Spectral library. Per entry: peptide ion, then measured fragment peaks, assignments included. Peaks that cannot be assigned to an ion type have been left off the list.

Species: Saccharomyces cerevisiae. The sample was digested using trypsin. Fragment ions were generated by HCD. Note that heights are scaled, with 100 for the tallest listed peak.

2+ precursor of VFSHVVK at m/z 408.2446
110.072:13.0 "imm H",120.081:100.0 "imm F"
129.103:18.2 "y1-H2O",130.087:14.0 "y1-NH3"
147.113:23.7 "y1",209.140:2.7 "int HV-CO"
219.150:48.0 "a2",225.099:20.2 "int SH"
237.135:7.3 "int HV",246.182:4.8 "y2"
247.144:7.3 "b2",324.168:33.5 "int SHV"
345.251:7.8 "y3",354.159:3.7 "int FSH-H2O"
358.709:6.5 "y6(2+)",372.168:19.2 "int FSH"
423.237:10.3 "int SHVV",443.241:7.7 "a4"
453.227:2.6 "b4-H2O",471.237:22.4 "b4"
482.311:7.8 "y4",569.345:37.6 "y5"
716.419:34.9 "y6"
How sure: 99%

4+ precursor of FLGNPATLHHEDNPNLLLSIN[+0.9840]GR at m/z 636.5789
110.072:28.5 "imm H",120.081:94.9 "imm F"
173.130:10.3 "int LS-CO",175.120:20.0 "y1"
187.145:20.4 "int TL-CO",201.125:31.6 "int LS"
212.103:21.3 "int NP",215.141:10.6 "int TL"
229.121:11.9 "int IN[+0.9840]",232.141:75.7 "y2"
233.166:86.8 "a2",251.152:10.4 "int LH"
261.161:42.6 "b2",318.184:25.4 "b3"
330.143:10.2 "y3-NH3",347.169:46.6 "y3"
432.227:12.2 "b4",460.256:26.5 "y4"
547.285:85.6 "y5",553.265:9.3 "b15(3+)"
660.370:100.0 "y6",715.342:10.1 "b13-NH3(2+)"
723.840:27.3 "b13(2+)",773.465:28.9 "y7"
829.392:47.9 "b15(2+)",885.946:16.5 "b16(2+)"
How sure: 90%